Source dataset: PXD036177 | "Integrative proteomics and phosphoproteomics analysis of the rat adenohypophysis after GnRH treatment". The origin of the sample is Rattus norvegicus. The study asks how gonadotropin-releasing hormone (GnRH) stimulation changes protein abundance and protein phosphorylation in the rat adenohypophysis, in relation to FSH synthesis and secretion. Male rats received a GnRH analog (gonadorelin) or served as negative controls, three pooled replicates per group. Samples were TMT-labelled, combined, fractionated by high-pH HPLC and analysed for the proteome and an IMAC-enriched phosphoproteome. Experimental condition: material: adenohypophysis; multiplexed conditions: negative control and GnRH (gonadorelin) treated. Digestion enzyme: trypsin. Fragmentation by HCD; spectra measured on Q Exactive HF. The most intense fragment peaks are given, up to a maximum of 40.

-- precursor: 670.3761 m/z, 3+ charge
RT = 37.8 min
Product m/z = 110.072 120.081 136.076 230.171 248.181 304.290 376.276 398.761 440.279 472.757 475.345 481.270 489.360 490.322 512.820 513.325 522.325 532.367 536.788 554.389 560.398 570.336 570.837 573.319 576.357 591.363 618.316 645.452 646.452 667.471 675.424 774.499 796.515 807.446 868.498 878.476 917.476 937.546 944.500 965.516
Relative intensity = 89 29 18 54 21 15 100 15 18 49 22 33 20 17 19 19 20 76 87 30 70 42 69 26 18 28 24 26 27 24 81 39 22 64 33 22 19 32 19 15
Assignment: [TMT6plex]-VTTFEHQYVN[Deamidated]AIK[TMT6plex] (0.99)
Modified residues: a TMT 6/10/11-plex tag on the N-terminus, deamidation on N10 and a TMT 6/10/11-plex tag on K13 | Chemical formula: C87[13C]8H147N19[15N]2O26 | Error: +1.5 ppm | Backbone bonds with an ion: 8 of 12 | From protein: Guanine nucleotide-binding protein subunit alpha-11 (Gna11, Q9JID2) | Position in protein: 121-133 | Neutral mass: 2008.106 Da | Order not shown by the fragments: V1-E5
Peak labels:
* 110.072 = immonium H
* 120.081 = immonium F
* 136.076 = immonium Y
* 230.171 = whole tag
* 376.276 = y1+
* 472.757 = b6++
* 489.360 = y2+
* 513.325 = b3-H2O+
* 536.788 = b7++
* 560.398 = y3+
* 618.316 = b8++
* 675.424 = y4+
* 774.499 = y5+
* 807.446 = b5+
* 937.546 = y6+
* 944.500 = b6+